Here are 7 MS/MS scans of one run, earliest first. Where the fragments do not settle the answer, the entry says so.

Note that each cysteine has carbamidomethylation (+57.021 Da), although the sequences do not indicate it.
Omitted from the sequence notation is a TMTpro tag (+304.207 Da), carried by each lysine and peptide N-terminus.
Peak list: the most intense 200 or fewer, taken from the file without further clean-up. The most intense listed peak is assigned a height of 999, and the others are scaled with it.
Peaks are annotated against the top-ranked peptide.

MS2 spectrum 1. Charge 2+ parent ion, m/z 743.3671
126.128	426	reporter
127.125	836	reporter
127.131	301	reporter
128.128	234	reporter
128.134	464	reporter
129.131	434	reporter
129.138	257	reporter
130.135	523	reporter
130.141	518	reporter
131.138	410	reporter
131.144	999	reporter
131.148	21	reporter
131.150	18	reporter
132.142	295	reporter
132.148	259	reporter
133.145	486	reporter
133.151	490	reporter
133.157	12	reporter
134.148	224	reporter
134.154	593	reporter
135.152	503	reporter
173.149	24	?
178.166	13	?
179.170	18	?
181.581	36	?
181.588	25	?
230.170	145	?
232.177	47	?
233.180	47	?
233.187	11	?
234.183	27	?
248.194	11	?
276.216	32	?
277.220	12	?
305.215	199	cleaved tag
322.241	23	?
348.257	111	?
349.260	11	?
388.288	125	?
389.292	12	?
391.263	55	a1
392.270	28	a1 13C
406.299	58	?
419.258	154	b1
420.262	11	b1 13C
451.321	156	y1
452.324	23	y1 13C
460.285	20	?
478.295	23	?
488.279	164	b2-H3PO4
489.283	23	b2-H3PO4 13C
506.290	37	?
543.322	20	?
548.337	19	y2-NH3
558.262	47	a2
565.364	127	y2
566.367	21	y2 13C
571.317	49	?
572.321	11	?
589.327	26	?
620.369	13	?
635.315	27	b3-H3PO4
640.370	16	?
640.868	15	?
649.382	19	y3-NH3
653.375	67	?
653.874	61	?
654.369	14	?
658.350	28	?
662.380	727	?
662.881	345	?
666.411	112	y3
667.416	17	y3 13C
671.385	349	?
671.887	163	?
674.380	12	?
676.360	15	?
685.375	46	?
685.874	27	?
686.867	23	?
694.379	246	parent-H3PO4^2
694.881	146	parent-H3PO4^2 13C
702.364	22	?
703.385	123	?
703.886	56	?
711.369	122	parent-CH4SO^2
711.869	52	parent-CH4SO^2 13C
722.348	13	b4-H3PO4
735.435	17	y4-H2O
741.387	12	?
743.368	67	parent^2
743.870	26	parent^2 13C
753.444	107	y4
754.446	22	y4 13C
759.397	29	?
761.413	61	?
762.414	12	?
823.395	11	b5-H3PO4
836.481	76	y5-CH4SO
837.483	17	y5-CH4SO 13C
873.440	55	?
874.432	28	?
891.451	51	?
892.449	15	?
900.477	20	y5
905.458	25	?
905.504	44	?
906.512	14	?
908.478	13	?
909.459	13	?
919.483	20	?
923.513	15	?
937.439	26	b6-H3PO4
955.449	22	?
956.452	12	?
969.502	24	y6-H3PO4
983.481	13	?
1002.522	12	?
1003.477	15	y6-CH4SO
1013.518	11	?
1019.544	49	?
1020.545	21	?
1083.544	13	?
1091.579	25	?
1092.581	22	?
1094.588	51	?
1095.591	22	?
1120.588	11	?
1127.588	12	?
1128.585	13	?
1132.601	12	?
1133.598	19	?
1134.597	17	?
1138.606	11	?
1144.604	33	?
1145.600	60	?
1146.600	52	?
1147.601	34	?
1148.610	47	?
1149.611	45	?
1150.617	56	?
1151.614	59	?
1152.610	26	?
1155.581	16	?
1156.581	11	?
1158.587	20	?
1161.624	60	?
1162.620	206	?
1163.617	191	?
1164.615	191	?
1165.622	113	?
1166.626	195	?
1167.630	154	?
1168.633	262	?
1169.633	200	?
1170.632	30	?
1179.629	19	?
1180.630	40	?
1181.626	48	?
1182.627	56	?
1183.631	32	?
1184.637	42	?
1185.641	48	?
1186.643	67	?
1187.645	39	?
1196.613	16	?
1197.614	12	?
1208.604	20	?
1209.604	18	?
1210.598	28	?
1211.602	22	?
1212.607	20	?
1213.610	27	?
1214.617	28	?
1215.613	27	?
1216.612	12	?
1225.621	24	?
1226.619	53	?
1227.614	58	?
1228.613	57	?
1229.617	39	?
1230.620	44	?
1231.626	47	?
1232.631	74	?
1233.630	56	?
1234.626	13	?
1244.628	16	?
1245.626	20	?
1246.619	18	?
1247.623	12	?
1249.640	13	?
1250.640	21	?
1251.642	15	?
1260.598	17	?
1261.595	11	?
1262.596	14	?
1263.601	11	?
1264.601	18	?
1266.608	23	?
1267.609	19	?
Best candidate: NS(ph)M(ox)STNK
Certainty: highly likely
Modified residues: phosphorylation on S2 and oxidation on M3
Mass error: +0.3 ppm
Matched intensity: 59%
Cleavages seen: 6 of 6
Order taken from the database: none

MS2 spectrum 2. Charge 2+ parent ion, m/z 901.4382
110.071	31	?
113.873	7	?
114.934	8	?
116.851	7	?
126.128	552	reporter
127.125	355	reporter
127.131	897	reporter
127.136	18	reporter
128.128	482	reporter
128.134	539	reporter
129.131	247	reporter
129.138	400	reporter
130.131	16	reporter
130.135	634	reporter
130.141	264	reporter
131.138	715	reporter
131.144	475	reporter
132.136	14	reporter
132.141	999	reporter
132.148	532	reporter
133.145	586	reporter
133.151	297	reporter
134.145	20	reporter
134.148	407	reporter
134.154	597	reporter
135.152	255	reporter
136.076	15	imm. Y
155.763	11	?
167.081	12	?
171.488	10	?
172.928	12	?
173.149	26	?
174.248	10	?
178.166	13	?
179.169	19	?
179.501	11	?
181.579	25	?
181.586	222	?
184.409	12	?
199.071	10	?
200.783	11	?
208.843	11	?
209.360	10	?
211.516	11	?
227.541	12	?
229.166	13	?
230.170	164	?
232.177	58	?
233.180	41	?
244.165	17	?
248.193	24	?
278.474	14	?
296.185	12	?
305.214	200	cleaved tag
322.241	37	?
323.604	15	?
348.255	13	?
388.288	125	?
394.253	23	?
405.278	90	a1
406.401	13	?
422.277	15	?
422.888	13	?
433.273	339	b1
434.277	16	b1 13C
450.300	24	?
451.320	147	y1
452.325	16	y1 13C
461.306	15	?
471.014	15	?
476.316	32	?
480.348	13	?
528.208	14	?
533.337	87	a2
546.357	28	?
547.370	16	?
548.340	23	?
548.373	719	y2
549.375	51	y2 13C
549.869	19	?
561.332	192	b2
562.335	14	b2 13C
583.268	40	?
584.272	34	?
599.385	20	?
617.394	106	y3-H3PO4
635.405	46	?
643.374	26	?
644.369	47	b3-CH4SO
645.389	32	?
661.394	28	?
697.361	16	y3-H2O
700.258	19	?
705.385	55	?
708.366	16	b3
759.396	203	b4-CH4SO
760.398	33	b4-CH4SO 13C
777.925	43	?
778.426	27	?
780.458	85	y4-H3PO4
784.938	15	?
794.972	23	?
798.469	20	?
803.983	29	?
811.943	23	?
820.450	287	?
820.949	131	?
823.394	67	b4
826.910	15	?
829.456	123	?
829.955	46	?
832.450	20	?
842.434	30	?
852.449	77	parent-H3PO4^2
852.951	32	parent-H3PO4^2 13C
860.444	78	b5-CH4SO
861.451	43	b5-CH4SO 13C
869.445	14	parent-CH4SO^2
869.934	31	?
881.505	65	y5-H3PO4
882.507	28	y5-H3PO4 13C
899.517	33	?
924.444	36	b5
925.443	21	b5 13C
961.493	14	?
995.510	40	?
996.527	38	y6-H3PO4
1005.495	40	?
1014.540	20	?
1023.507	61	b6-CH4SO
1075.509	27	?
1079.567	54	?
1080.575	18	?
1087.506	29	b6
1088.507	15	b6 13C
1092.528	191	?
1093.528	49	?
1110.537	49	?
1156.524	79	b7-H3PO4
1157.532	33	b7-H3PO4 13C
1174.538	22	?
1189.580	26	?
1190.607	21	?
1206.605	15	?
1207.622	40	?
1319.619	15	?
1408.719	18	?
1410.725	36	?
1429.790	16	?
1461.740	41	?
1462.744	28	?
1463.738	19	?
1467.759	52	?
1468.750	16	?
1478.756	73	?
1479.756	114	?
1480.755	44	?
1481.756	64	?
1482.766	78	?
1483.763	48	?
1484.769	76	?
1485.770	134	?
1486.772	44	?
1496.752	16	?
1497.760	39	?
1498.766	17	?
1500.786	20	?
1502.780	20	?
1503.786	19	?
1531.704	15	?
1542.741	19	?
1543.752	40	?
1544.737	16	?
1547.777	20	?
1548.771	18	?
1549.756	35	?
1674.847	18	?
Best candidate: QQM(ox)DTYS(ph)PK
Certainty: almost certain
Modified residues: oxidation on M3 and phosphorylation on S7
Mass error: +0.2 ppm
Matched intensity: 74%
Cleavages seen: 8 of 8
Order taken from the database: none

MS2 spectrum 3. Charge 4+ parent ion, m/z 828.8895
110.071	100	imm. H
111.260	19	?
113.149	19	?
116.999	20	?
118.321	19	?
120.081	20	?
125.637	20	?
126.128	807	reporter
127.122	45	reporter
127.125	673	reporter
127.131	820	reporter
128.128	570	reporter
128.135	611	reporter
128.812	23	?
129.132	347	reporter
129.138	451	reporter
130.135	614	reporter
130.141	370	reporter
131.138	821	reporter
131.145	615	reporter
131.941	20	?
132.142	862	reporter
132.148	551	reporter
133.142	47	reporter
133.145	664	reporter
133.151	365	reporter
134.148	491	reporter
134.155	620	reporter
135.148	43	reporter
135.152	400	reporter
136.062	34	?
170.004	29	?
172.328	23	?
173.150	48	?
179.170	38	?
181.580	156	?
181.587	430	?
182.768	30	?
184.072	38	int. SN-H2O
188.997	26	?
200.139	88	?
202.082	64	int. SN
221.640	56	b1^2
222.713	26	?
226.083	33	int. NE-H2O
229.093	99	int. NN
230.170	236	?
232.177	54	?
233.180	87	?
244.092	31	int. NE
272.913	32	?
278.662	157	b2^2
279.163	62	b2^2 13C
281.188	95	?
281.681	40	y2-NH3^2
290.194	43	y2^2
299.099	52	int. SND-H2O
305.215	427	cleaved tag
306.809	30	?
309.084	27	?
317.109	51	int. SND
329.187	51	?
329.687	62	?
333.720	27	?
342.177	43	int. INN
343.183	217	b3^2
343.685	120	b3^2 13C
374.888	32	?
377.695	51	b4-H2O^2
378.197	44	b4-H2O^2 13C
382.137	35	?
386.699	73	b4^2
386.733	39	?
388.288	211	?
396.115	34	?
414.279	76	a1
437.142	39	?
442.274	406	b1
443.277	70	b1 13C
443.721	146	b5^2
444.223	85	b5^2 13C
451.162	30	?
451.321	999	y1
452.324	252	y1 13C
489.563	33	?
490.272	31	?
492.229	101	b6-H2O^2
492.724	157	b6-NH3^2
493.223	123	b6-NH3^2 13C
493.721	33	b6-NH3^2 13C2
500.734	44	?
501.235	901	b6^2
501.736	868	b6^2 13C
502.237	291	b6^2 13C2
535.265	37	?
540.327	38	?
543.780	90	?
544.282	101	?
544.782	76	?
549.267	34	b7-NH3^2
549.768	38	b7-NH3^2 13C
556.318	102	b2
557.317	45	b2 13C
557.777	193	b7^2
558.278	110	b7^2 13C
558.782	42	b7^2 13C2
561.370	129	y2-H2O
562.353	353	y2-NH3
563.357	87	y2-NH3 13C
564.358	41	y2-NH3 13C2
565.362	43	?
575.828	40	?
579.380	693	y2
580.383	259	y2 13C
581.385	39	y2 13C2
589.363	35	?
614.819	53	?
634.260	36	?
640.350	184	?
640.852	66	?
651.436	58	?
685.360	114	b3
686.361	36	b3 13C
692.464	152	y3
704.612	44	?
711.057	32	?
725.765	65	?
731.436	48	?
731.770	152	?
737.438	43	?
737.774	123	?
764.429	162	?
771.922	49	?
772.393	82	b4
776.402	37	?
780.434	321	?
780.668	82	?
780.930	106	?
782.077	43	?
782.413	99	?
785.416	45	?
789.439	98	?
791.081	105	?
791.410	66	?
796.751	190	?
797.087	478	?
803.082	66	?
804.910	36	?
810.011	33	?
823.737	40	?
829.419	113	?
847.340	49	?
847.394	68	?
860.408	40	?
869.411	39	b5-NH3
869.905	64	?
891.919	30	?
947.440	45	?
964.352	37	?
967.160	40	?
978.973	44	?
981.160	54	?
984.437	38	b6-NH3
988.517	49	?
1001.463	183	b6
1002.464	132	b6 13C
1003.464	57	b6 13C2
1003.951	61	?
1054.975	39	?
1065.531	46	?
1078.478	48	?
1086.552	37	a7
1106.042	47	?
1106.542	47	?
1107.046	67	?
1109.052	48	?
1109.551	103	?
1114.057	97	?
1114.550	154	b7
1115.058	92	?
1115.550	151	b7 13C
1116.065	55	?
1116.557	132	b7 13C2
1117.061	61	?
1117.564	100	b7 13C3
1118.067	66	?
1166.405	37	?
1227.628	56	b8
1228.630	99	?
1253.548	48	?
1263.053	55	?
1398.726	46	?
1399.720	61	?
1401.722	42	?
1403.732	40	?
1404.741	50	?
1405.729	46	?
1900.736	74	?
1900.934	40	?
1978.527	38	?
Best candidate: HNESNDLINNNS(ph)HDDTTSNNLQK
Certainty: about even
Alternative assignments: HNESNDLINNNSHDDTTS(ph)NNLQK [less likely]; HNESNDLINNNSHDDT(ph)TSNNLQK [less likely]; HNESNDLINNNSHDDTT(ph)SNNLQK [less likely]
Too few site-determining ions to place the modification firmly.

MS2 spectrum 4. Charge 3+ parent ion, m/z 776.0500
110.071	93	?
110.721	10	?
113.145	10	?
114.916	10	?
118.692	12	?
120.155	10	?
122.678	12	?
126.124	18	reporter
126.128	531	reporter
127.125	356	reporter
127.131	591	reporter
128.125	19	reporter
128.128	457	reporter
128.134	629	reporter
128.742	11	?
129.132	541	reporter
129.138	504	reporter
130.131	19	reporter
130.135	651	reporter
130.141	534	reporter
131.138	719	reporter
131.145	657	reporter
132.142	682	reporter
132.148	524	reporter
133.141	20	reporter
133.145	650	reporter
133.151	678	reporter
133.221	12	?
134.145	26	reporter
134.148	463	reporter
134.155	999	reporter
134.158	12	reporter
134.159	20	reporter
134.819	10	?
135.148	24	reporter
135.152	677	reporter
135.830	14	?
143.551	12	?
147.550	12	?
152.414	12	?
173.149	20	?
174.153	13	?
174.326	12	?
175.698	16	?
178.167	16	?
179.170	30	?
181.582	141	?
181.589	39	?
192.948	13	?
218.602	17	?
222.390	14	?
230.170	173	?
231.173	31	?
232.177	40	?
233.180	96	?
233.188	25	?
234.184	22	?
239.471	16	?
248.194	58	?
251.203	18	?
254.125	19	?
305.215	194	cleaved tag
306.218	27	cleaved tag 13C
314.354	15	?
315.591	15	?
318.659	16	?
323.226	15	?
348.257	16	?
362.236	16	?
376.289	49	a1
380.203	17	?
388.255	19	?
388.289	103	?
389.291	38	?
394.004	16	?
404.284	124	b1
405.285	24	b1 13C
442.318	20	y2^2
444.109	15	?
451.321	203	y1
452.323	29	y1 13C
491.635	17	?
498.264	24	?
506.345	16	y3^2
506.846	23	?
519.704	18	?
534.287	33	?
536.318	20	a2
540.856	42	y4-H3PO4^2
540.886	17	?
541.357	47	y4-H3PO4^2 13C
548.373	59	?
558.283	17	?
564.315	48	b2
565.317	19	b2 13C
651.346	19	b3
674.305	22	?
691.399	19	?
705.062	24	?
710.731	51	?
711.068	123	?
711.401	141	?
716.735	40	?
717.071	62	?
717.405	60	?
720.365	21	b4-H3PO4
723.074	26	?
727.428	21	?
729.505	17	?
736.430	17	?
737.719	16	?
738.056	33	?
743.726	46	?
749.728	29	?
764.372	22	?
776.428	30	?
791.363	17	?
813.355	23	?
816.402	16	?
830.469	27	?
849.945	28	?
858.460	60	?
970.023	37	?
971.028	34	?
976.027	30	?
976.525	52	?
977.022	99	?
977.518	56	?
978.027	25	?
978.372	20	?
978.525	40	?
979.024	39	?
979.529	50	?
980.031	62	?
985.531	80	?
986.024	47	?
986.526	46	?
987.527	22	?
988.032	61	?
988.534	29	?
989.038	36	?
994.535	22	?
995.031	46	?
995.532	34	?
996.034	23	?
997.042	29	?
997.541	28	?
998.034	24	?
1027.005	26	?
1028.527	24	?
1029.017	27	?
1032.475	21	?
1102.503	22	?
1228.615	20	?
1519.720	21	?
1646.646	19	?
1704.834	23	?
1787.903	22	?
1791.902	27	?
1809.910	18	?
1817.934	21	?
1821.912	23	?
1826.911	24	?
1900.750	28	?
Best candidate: VCSS(ph)NTDS(ph)QKK
Certainty: more likely than not
Alternative assignments: VCSSNT(ph)DS(ph)QKK [less likely]
Too few site-determining ions to place the modification firmly.

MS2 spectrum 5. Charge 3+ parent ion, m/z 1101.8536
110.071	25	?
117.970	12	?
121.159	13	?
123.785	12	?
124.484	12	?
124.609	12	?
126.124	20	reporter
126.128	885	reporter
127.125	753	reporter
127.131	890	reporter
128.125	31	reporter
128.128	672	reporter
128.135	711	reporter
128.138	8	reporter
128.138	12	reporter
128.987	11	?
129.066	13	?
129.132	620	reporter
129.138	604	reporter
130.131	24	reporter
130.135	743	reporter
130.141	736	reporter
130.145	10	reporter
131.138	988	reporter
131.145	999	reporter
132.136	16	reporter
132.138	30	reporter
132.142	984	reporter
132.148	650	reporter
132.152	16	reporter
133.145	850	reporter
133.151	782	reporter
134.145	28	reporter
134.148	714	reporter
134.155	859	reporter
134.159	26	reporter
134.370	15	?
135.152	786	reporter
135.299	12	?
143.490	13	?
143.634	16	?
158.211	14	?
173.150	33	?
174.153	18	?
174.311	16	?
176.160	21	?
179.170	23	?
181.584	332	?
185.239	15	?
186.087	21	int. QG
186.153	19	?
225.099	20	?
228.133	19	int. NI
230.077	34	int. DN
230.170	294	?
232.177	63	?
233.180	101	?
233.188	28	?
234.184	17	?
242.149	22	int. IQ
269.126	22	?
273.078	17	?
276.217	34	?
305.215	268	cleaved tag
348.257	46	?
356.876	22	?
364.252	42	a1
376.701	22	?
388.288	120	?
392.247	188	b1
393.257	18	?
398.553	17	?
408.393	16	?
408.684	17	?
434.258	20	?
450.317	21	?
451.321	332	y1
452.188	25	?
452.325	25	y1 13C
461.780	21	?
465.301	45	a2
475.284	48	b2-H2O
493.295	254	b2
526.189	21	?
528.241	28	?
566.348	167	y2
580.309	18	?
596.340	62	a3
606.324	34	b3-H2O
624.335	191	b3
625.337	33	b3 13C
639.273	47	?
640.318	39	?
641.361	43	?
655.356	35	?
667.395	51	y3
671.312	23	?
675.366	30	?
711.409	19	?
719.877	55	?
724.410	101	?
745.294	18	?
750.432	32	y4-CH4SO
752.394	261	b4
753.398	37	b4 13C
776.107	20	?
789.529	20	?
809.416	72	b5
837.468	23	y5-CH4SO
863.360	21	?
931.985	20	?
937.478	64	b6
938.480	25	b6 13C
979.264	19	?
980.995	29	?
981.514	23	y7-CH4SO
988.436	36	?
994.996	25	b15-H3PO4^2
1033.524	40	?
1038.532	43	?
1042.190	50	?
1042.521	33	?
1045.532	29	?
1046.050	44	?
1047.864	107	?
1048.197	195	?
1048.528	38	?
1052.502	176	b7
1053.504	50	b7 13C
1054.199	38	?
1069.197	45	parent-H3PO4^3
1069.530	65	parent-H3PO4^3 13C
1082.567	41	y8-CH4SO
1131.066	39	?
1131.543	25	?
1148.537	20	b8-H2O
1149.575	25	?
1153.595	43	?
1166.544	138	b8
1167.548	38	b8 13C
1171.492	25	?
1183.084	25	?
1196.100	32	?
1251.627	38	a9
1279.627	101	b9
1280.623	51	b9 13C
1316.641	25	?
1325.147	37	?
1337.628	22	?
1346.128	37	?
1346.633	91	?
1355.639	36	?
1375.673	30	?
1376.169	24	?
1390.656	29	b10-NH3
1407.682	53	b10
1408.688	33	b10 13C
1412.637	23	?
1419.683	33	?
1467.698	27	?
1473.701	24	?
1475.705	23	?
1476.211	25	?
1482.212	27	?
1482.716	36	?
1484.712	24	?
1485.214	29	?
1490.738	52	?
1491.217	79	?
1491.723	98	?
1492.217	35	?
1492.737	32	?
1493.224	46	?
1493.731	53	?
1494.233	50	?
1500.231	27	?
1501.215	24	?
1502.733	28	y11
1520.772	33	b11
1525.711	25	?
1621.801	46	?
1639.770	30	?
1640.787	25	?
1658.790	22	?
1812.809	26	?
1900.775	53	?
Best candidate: STMQGQDNIQINS(ph)ERATGSSM(ox)TDK
Certainty: more likely than not
Alternative assignments: STMQGQDNIQINSERAT(ph)GSSM(ox)TDK [less likely]
Too few site-determining ions to place the modification firmly.

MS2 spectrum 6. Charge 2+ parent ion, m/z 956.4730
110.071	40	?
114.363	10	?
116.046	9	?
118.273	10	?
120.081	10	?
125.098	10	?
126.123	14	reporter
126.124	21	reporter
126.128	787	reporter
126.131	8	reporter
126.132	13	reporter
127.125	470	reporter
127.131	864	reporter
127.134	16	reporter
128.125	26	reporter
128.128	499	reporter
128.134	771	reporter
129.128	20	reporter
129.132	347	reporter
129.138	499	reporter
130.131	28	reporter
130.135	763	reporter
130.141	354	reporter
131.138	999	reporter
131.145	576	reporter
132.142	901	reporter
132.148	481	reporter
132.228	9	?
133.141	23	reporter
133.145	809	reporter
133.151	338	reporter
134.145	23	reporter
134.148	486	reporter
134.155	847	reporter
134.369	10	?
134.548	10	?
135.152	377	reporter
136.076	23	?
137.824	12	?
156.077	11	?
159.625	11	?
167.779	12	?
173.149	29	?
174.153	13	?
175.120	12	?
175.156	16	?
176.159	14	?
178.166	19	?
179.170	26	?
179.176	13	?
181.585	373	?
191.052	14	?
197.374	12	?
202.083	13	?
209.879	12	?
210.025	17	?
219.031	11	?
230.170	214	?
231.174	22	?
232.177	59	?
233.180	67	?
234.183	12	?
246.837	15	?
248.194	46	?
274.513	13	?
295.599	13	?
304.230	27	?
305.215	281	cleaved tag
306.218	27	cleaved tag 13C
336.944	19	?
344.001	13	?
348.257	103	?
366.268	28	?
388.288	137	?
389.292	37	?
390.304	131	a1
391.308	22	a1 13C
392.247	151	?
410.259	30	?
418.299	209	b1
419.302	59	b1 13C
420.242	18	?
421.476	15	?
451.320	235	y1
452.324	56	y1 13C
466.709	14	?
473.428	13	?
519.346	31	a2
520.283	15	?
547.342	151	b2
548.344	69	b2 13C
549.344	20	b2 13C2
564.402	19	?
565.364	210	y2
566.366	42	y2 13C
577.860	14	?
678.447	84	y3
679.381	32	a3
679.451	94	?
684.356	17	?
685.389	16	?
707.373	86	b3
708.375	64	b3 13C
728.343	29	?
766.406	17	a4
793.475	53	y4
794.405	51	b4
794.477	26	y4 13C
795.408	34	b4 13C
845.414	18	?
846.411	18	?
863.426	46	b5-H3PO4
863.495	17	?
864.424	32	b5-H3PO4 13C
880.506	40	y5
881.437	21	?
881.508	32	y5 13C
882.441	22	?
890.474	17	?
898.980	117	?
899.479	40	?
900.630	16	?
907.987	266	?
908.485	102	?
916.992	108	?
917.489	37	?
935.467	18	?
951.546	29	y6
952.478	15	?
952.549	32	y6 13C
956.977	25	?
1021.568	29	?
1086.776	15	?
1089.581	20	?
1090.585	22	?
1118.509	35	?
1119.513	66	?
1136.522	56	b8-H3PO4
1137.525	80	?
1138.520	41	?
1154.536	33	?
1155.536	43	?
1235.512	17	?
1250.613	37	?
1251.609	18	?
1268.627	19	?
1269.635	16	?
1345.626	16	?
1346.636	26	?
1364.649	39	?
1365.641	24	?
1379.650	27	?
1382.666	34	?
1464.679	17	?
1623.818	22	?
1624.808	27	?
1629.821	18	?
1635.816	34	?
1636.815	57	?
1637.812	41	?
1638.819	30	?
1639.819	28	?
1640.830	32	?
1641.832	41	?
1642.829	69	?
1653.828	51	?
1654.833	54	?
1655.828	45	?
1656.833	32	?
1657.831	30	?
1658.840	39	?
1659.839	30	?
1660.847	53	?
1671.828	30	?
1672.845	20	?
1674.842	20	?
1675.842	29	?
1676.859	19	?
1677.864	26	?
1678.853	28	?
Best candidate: LECSS(ph)ASDINK
Certainty: more likely than not
Alternative assignments: LECSSAS(ph)DINK [less likely]
Too few site-determining ions to place the modification firmly.

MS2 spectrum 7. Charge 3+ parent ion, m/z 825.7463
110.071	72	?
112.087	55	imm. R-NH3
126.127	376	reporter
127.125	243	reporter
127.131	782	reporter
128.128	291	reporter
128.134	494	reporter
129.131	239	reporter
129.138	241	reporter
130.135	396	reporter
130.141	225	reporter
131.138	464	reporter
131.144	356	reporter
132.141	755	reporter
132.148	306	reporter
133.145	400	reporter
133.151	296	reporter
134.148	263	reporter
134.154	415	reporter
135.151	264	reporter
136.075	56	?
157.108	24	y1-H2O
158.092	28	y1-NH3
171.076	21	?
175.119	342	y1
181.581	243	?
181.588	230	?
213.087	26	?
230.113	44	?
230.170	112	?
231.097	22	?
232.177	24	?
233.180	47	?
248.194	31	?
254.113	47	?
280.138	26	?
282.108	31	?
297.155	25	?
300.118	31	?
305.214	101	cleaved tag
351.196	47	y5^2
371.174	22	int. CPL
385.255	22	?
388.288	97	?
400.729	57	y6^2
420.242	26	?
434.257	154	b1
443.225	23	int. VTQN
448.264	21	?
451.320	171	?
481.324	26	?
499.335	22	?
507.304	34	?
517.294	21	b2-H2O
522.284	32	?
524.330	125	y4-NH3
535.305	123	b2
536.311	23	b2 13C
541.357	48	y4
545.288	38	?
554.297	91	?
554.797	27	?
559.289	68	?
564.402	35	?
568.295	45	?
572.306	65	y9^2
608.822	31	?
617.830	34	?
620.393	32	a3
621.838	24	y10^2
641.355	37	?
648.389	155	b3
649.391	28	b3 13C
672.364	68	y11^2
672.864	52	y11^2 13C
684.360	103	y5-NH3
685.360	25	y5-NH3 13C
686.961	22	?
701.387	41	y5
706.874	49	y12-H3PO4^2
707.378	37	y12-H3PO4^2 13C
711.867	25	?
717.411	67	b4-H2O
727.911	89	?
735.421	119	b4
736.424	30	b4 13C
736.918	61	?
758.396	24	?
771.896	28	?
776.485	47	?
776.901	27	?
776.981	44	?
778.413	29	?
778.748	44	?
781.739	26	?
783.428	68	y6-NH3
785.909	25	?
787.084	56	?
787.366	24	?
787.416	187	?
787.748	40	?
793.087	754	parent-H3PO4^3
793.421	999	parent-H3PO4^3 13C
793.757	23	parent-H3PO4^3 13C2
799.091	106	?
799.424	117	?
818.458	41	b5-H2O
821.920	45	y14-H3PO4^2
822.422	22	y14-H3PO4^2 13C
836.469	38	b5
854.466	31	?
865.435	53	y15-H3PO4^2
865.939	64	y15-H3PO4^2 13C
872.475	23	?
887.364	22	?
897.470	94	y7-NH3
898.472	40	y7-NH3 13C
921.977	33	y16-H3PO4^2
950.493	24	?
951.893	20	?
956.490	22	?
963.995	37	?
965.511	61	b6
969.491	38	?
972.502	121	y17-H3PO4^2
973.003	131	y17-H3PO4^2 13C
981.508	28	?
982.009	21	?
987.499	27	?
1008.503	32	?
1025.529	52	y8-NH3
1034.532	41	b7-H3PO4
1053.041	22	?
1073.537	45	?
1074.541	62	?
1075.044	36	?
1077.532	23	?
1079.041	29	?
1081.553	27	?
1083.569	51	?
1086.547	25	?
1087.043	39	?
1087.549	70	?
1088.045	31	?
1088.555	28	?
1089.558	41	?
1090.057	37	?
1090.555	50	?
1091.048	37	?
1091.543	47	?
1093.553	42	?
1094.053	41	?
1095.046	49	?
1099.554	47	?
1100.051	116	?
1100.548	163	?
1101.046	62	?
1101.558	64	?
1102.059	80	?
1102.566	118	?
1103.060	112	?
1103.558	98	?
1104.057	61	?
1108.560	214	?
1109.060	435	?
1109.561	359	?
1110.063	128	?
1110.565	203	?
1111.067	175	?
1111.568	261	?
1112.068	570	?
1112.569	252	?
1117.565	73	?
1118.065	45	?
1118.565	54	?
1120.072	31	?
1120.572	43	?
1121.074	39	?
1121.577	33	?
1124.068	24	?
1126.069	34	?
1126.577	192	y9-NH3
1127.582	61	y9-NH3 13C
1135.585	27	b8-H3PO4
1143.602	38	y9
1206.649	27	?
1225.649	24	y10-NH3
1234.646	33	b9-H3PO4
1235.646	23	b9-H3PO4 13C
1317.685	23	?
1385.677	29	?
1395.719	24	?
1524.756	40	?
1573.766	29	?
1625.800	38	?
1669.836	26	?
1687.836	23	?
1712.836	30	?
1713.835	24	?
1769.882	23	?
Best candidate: ETISTES(ph)TVTQNVCPLRR
Certainty: almost certain
Modified residues: phosphorylation on S7
Mass error: +0.4 ppm
Matched intensity: 59%
Cleavages seen: 13 of 17
Order taken from the database: T10-N12, P15-R17

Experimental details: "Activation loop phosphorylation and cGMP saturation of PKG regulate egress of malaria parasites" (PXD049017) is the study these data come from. Sample species: Plasmodium falciparum 3D7. Saponin-lysed schizonts, urea extraction, LysC/trypsin digestion, TMTpro 18-plex labelling, SMOAC (TiO2 and Fe-NTA) phosphopeptide enrichment, high-pH reversed-phase fractionation; nanoLC on 50 cm EASY-Spray column, Orbitrap DDA with HCD MS2 and SPS MS3. Sample conditions: strain: 3D7; material: schizonts; treatment: compound 2 for 2 h then washout for 15 min; extract: phosphopeptides (SMOAC TiO2 and Fe-NTA), high pH reversed-phase fraction; tmt mix: PKG-GFP control, pkg T695A and pkg T695E lines (rapamycin treated), 3 biological x 2 technical replicates; fraction: 4. Protease for the digest: trypsin. Acquired on Orbitrap Eclipse with HCD.